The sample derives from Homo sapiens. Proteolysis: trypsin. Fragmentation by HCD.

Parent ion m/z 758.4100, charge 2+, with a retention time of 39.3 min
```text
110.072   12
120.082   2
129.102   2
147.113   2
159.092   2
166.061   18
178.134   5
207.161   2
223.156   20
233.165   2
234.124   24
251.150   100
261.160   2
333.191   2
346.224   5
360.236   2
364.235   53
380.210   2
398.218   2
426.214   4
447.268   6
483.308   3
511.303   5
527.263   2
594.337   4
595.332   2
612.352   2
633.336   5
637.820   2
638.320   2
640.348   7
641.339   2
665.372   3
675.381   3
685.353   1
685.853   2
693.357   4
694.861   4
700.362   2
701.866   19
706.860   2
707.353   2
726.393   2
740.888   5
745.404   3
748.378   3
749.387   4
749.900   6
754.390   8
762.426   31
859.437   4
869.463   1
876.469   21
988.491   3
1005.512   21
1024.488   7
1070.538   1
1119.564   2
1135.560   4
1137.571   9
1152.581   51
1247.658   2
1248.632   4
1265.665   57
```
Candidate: LHLFENPAFSGRK
Confidence in the match: secure
Could also be: n/a
Mods: none; Precursor error: +4.0 ppm; Intensity explained: 82%; Cleavages seen: 11 of 12; Protein's organism: Homo sapiens; Precursor neutral mass: 1514.805 Da; Order taken from the database: G11-R12
Ions assigned:
mz,ion
147.113,y(1)+ +K
360.236,y(3)+ +GR
447.268,y(4)+ +S
594.337,y(5)+ +F
665.372,y(6)+ +A
333.191,y(6)++
762.426,y(7)+ +P
876.469,y(8)+ +N
1005.512,y(9)+ +E
1152.581,y(10)+ +F
1265.665,y(11)+ +L
633.336,y(11)++
701.866,y(12)++ +H
251.150,b(2)+ +LH
364.235,b(3)+ +L
511.303,b(4)+ +F
640.348,b(5)+ +E
754.390,b(6)+ +N
685.353,b(12)++
129.102,y(1)-H2O+
745.404,y(7)-NH3+
859.437,y(8)-NH3+
988.491,y(9)-NH3+
1135.560,y(10)-NH3+
1247.658,y(11)-H2O+
1248.632,y(11)-NH3+
693.357,y(12)-NH3++
346.224,b(3)-H2O+
223.156,a(2)+
483.308,a(4)+
612.352,a(5)+
726.393,a(6)+
749.900,precursor-NH3++
233.165,int LF-CO
261.160,int LF
398.218,int HLF
527.263,int HLFE
110.072,imm H
120.082,imm F
685.853,b(12)++ isotope